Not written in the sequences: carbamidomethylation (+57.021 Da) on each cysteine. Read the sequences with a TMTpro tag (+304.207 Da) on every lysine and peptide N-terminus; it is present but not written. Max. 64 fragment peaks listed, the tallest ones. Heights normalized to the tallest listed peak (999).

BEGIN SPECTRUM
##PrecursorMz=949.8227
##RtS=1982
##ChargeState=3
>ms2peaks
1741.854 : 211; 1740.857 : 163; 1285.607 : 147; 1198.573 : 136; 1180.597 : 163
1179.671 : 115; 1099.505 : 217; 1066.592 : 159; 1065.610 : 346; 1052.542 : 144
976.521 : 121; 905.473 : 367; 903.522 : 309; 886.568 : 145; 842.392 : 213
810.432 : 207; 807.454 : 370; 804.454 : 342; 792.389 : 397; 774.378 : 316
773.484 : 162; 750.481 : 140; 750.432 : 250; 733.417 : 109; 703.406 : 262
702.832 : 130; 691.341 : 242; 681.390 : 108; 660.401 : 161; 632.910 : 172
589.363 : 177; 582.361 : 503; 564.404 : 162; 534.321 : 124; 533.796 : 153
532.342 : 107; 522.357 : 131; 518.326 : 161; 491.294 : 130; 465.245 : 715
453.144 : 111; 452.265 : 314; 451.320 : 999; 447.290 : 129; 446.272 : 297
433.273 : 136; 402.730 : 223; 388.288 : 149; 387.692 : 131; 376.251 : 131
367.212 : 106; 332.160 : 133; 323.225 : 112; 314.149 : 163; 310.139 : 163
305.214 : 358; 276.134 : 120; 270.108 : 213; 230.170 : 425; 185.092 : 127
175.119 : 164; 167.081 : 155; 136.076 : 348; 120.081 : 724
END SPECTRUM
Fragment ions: 451.320 [y_1], 564.404 [y_2], 750.481 [y_3], 1065.610 [y_6], 376.251 [b_1], 447.290 [b_2], 534.321 [b_3], 681.390 [b_4], 810.432 [b_5], 1099.505 [b_7], 1198.573 [b_8], 1285.607 [b_9], 842.392 [b_12++], 702.832 [b_10-H2O++], 120.081 [Imm-F], 305.214 [whole tag]
Likeliest peptide: AASFECEVSHFNVPSMWLK
P(correct): 0.99
Modifications: only the fixed ones; Molecular formula: C117[13C]14H197N27[15N]4O35S2; Calculated monoisotopic mass: 2846.4381 Da; Matched intensity: 29%; Bond coverage: 13 of 18; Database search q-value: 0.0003; Source protein: Titin (Ttn, A2ASS6)
Further peaks fit a co-eluting peptide: CPETLFQPSFIGMESAGIHETTYNSIMK, 4+, precursor 949.97. Ions: 582.361 [y_2], 691.341 [b_3], 792.389 [b_4], 905.473 [b_5], 1052.542 [b_6], 1180.597 [b_7]

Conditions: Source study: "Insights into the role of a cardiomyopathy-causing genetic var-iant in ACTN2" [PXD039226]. The sample was obtained from Mus musculus. Sample conditions: strain: C57BL/6J; material: embryonic heart ventricle; time: embryonic day 15.5; multiplexed genotypes: wild type and homozygous Actn2 p.Met228Thr (6 each). For digestion, trypsin was used. Acquisition instrument: Q Exactive HF.